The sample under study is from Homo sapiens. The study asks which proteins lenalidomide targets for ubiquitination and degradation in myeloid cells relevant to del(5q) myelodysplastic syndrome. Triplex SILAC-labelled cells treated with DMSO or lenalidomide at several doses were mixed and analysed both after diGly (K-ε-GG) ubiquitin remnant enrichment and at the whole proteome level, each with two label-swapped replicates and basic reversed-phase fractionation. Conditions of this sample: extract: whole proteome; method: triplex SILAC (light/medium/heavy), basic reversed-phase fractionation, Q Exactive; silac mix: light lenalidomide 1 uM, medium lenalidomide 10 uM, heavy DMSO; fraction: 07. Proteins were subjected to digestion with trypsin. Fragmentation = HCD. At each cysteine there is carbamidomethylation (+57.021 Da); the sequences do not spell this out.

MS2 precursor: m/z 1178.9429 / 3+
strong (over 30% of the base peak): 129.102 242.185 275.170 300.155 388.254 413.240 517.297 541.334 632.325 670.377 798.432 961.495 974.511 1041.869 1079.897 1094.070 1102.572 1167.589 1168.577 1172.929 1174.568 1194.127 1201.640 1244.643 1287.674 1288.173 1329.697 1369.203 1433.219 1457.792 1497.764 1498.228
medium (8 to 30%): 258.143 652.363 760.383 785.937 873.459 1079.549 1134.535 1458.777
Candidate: LGELKEQYSTSLAQSEAELKQVQTLQDELQK
Certainty: almost certain
Modifications: none
Calculated mass: 3533.8101 Da
Protein's organism: Homo sapiens
Order not shown by the fragments: L1-E3, S9-E18, Q30-K31
Labelled peaks:
  129.102 y1-H2O
  242.185 int LK
  258.143 y2-NH3
  275.170 y2
  300.155 b3
  388.254 y3
  413.240 b4
  517.297 y4
  541.334 b5
  632.325 y5
  652.363 b6-H2O
  670.377 b6
  760.383 y6
  785.937 y13²⁺
  798.432 b7
  873.459 y7
  961.495 b8
  974.511 y8
  1102.572 y9
  1167.589 b21²⁺
  1172.929 prec-H2O³⁺
  1201.640 y10
  1287.674 y23²⁺
  1288.173 y23²⁺ isotope
  1329.697 y11
  1369.203 y24²⁺
  1433.219 y25²⁺
  1457.792 y12